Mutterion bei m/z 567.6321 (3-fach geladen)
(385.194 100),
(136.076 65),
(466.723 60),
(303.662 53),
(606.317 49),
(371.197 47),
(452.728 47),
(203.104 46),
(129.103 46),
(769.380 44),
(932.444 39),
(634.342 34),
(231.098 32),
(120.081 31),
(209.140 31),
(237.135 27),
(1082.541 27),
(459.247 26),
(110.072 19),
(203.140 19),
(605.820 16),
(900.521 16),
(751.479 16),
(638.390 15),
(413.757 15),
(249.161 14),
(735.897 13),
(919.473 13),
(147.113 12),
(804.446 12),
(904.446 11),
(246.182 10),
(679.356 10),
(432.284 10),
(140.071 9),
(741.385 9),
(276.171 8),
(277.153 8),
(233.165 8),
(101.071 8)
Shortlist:
#1 TELFKYDGISDSVVK (99%)
Mods: none
Chemical formula: C77H121N17O26
Monoisotopic mass: 1699.8669 Da
Precursor error: +4.5 ppm
Share of listed intensity explained: 39%
Source protein: Type II secretion system protein putative subunit 1 (MMP0040, Q6M177)
Taxon: Methanococcus maripaludis
Annotation: 147.113 = y1 | 246.182 = y2 | 432.284 = y4 | 634.342 = y6 | 804.446 = y8 | 919.473 = y9 | 1082.541 = y10 | 605.820 = y11^2+ | 679.356 = y12^2+ | 735.897 = y13^2+ | 231.098 = b2 | 129.103 = y1-H2O | 769.380 = b14-NH3^2+ | 203.104 = a2 | 120.081 = imm F | 136.076 = imm Y

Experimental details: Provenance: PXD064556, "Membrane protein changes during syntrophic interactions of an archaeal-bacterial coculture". Species in the dataset: Nitratidesulfovibrio vulgaris str. Hildenborough and Methanococcus maripaludis S2. Recorded for this sample: treatment: monoculture; material: whole cells; medium: CCMA medium, anaerobic, 37 °C; time: stationary phase. The proteins were cleaved with trypsin. The measurements used Orbitrap Exploris 480 as the mass spectrometer and HCD for fragmentation.